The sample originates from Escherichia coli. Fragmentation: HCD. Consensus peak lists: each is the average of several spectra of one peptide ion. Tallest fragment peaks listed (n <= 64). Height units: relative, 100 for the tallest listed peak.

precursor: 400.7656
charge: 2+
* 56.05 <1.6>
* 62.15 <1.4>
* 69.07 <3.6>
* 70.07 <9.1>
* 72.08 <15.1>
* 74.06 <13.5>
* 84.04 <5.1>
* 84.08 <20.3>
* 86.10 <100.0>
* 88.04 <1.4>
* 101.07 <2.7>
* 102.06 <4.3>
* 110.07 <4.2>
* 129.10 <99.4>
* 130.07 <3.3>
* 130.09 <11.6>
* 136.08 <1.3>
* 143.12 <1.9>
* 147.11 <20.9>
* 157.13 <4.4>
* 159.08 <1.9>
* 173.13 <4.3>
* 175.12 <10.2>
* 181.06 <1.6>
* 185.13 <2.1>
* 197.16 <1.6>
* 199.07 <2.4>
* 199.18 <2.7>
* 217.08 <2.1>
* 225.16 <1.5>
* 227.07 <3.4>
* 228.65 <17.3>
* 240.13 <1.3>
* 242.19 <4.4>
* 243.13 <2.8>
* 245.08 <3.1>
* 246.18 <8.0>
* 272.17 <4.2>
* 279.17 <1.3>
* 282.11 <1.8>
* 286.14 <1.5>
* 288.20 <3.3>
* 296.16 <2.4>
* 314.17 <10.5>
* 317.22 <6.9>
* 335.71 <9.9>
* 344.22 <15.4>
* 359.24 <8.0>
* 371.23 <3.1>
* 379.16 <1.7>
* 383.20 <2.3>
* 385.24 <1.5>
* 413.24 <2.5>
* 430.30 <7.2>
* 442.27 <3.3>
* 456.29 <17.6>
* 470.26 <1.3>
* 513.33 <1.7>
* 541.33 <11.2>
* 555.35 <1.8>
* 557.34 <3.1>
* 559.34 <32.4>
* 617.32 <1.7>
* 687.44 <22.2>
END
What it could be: {"IKELAVK": "confident"}
Modified residues: none | Bonds covered: 6 of 6 | Order not fixed by the main ion series: none
Fragment assignments: imm(V) (72.08); imm(E-H2O) (84.04); imm(K-NH3) (84.08); imm(L/I) (86.10); imm(E) (102.06); y1-H2O (129.10); y1-NH3 (130.09); y1 (147.11); int LA-CO (157.13); int LA (185.13); b2-NH3 (225.16); b2 (242.19); int EL (243.13); y2 (246.18); int ELA-H2O (296.16); int ELA (314.17); y3 (317.22); y6-NH3²⁺ (335.71); y6²⁺ (344.22); b3 (371.23); int ELAV (413.24); y4 (430.30); int KELA (442.27); y5-H2O (541.33); b5 (555.35); y5 (559.34); y6 (687.44)